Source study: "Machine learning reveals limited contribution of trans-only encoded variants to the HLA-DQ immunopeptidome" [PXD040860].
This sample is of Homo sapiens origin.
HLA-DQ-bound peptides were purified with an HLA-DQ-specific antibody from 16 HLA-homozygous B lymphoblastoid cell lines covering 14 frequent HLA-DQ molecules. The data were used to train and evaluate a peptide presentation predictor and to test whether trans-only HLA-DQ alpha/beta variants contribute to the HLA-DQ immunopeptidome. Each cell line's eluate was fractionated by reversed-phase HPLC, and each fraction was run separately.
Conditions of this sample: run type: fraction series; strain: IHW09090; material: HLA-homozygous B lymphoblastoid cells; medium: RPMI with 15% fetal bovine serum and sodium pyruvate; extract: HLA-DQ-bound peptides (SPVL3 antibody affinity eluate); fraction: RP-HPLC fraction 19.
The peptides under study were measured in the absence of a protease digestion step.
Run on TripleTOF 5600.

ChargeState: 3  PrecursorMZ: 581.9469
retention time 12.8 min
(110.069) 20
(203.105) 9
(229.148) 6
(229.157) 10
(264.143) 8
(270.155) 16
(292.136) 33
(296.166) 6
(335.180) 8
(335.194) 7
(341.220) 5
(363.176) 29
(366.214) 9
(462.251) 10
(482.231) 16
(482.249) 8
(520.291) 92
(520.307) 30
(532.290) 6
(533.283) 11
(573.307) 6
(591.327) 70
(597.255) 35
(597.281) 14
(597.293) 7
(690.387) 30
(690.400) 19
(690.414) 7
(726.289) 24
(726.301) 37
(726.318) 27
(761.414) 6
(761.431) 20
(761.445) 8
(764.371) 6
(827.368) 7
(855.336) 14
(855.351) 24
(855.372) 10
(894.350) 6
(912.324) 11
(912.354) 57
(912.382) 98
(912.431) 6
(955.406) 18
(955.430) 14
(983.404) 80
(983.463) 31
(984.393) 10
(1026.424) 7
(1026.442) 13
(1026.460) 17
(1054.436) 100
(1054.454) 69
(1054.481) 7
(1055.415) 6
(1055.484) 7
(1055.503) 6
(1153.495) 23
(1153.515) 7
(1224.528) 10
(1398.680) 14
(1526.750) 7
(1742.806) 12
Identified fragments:
y2+ +PL: 229.157
y3+ +H: 366.214
y5+ +PG: 520.291
y6+ +A: 591.327
y6++: 296.166
y7+ +V: 690.387
y8+ +A: 761.431
b2+ +(+42.01)-AR: 270.155
b4+ +PD: 482.231
b5+ +D: 597.255
b6+ +E: 726.301
b7+ +E: 855.351
b8+ +G: 912.382
b9+ +A: 983.404
b10+ +A: 1054.436
b11+ +V: 1153.515
b12+ +A: 1224.528
b8-H2O+: 894.350
a9+: 955.406
a10+: 1026.442
internal APGH: 363.176
Imm-H: 110.069
Candidate sequences:
* (+42.01)-ARPDDEEGAAVAPGHPL, 99%
Formula: C74H114N22O27 | Monoisotopic mass: 1742.8224 Da | Explained intensity: 55% | Bond coverage: 12 of 16 | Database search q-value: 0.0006 | Taxon: Homo sapiens